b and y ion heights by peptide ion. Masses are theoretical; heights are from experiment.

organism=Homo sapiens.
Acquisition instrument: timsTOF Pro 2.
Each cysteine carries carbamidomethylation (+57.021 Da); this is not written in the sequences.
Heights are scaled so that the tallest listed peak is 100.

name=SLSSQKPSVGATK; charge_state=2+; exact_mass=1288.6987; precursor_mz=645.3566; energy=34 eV
376.219[45] "y4"
503.246[90] "b5"
659.372[18] "y7"
728.394[82] "b7"
787.467[77] "y8"
915.526[55] "y9"
1002.558[81] "y10"
1042.553[100] "b11"
1143.600[45] "b12"

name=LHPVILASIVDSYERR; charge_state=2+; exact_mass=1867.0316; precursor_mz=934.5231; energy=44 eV
251.150[39] "b2"
331.220[65] "y2"
447.271[34] "b4"
560.355[73] "b5"
673.440[14] "b6"
710.358[100] "y5"
744.477[14] "b7"
924.453[14] "y7"
1043.661[46] "b10"
1124.569[31] "y9"
1158.688[51] "b11"
1195.607[16] "y10"

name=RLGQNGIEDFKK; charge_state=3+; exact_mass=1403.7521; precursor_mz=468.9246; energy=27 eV
327.214[100] "b3"
422.276[10] "y3"
455.272[11] "b4"
537.303[20] "y4"
568.291[34] "y10^2"
666.346[71] "y5"
779.430[44] "y6"
836.451[10] "y7"

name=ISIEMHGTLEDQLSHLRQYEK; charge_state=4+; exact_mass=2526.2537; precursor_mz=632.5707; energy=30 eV
439.219[25] "y3"
487.264[27] "y7^2"
530.780[100] "y8^2"
567.277[9] "y4"
587.322[37] "y9^2"
651.352[70] "y10^2"
677.819[9] "b12^2"
708.865[33] "y11^2"
723.378[22] "y5"
773.386[45] "y12^2"
829.928[69] "y13^2"
836.462[20] "y6"
880.452[12] "y14^2"
908.963[88] "y15^2"
973.521[72] "y7"
977.492[46] "y16^2"
1043.013[54] "y17^2"
1060.553[55] "y8"
1107.534[36] "y18^2"
1126.560[38] "b19^2"
1173.637[45] "y9"
1301.696[28] "y10"
1416.723[30] "y11"

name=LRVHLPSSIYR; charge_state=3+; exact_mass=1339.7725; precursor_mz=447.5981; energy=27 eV
270.192[38] "b2"
338.182[100] "y2"
361.695[11] "y6^2"
369.261[36] "b3"
451.266[36] "y3"
506.320[78] "b4"
538.298[35] "y4"
614.352[37] "y10^2"
619.404[40] "b5"
625.330[46] "y5"
722.383[53] "y6"

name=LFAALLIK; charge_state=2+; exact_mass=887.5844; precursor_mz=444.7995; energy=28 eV
373.281[44] "y3"
486.365[19] "y4"
557.402[67] "y5"
628.439[100] "y6"
775.508[19] "y7"

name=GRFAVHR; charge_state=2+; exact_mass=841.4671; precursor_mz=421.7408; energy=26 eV
312.178[18] "y2"
361.198[11] "b3"
411.246[29] "y3"
432.235[58] "b4"
482.283[73] "y4"
531.304[80] "b5"
629.352[100] "y5"
668.363[34] "b6"